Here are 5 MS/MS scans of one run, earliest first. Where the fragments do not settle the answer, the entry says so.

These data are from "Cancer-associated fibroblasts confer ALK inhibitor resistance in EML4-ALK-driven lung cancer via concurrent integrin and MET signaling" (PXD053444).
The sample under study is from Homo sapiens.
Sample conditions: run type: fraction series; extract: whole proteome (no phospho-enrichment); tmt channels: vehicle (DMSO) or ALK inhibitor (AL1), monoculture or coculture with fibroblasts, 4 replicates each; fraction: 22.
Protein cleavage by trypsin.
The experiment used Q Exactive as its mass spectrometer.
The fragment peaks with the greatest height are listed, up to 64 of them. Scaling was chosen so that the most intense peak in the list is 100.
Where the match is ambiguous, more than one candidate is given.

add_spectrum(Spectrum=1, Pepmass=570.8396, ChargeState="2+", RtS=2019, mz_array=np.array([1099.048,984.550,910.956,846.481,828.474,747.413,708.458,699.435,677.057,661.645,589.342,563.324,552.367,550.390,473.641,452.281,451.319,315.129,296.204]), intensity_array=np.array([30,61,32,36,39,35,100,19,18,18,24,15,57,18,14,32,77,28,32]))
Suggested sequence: none found

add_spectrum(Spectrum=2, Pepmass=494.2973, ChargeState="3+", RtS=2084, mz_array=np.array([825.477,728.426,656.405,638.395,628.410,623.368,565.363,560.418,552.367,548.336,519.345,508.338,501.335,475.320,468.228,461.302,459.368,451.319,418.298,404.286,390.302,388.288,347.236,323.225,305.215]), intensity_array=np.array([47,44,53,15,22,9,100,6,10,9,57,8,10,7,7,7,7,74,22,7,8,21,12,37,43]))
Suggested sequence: [TMTpro]-LTHPYNK[TMTpro] - 95%
Elemental formula: C56[13C]14H111N13[15N]4O17
Mass error: +0.4 ppm
Organism: Homo sapiens
Residues the ladder does not order: none
Annotated peaks: 451.319 y1 | 565.363 y2 | 728.426 y3 | 825.477 y4 | 418.298 b1 | 519.345 b2 | 656.405 b3 | 548.336 y2-NH3 | 501.335 b2-H2O | 638.395 b3-H2O | 390.302 a1 | 628.410 a3 | 305.215 intact tag

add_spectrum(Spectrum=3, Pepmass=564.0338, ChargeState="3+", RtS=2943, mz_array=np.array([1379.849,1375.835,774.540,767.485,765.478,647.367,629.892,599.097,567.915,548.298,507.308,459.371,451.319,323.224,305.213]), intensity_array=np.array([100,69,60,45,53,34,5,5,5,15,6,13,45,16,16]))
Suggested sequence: [TMTpro]-ENVIRPILK[TMTpro] - 95%
Elemental formula: C65[13C]14H138N16[15N]4O19
Mass error: -0.1 ppm
Organism: Homo sapiens
Residues the ladder does not order: E1-N2, I4-R5
Annotated peaks: 451.319 y1 | 774.540 y4 | 548.298 b2 | 647.367 b3 | 507.308 b6++ | 305.213 intact tag

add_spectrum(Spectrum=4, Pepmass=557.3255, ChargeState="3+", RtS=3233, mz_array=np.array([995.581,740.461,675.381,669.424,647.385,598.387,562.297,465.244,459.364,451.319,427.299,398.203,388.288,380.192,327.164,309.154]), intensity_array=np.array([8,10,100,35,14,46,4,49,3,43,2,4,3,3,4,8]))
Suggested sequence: [TMTpro]-C[Carbamidomethyl]PLPGTAAFK[TMTpro] - 99%
Elemental formula: C64[13C]14H126N14[15N]4O19S
Mass error: +1.7 ppm
Organism: Homo sapiens
Residues the ladder does not order: P4-T6
Annotated peaks: 451.319 y1 | 598.387 y2 | 669.424 y3 | 740.461 y4 | 995.581 y7 | 465.244 b1 | 562.297 b2 | 675.381 b3 | 647.385 a3 | 327.164 int(PGTA) | 398.203 int(PGTAA)

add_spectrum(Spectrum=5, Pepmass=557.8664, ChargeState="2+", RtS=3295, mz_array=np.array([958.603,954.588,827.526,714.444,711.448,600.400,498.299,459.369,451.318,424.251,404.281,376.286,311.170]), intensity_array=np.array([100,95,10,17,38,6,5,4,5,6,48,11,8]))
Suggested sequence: [TMTpro]-VPVNLLR - 90%
Elemental formula: C45[13C]7H92N12[15N]2O12
Mass error: -1.1 ppm
Organism: Homo sapiens
Residues the ladder does not order: P2-V3, L6-R7
Annotated peaks: 711.448 y6 | 404.281 b1 | 600.400 b3 | 714.444 b4 | 827.526 b5 | 498.299 y4-NH3 | 376.286 a1 | 311.170 int(PVN) | 424.251 int(PVNL)